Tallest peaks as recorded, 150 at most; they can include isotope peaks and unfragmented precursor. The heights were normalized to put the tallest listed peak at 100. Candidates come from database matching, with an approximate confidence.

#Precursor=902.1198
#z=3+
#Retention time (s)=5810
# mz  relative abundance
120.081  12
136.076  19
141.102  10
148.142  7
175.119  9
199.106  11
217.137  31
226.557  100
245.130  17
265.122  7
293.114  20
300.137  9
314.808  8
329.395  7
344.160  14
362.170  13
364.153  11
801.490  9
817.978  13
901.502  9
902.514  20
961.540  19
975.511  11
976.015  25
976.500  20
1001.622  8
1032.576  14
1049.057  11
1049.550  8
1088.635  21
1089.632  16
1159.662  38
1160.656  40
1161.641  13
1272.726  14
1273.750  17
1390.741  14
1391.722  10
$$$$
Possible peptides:
1. MLYEAFPMAFLTEQAGGLATTGTKR (confidence 90%)
Modified residues: none
Molecular formula: C121H190N30O36S2
Precursor mass error: -0.9 ppm
Matched intensity: 34%
Bonds covered: 8 of 24
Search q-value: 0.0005
Annotated peaks: 175.119 (y1), 961.540 (y10), 1032.576 (y11), 1160.656 (y12), 1390.741 (y14), 975.511 (y19(2+)), 1049.057 (y20(2+)), 245.130 (b2), 217.137 (a2), 300.137 (int. PMA), 364.153 (int. YEA), 120.081 (immonium F), 136.076 (immonium Y), 1049.550 (y20(2+) isotope)

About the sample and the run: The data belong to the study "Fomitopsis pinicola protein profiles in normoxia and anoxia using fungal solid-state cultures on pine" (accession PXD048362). Derived from Fomitopsis pinicola. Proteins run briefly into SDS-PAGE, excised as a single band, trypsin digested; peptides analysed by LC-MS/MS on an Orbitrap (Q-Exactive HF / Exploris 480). Proteolysis: trypsin. Measured on Orbitrap Exploris 480.